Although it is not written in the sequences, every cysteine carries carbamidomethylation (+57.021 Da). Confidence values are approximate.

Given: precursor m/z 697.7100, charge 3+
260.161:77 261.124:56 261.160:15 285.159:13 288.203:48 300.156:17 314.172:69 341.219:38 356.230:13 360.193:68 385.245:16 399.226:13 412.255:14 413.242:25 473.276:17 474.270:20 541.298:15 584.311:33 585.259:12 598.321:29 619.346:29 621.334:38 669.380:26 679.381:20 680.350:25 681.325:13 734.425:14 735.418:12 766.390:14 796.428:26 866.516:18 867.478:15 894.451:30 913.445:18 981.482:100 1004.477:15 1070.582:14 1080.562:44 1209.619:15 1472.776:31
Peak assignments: 260.161: y2 | 619.346: y5 | 341.219: b3 | 412.255: b4 | 541.298: b5 | 1004.477: b9 | 680.350: b12(2+) | 1472.776: b13 | 314.172: int(LAE) | 356.230: int(LNK) | 360.193: int(PYV) | 473.276: int(IPYV)
Match: INLAEQGYDLNKIPYVIQ (confidence 90%)
Mods: none
Monoisotopic mass: 2090.1048 Da
Precursor error: +1.6 ppm
Share of listed intensity explained: 37%
From protein: Mutual gliding-motility protein MglA (mglA, Q1DB04)
Protein positions: 122-139
Protein's organism: Myxococcus xanthus
Neutral mass: 2090.108 Da
Order not fixed by the main ion series: I1-L3, Q6-D9, L10-K12, P14-V16, I17-Q18

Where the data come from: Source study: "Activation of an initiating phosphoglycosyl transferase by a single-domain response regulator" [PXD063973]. The sample was sourced from Myxococcus xanthus DK 1622. Recorded for this sample: strain: DK1622 background; material: cells. The protease used was trypsin. Run on Orbitrap Exploris 480, fragmented with HCD.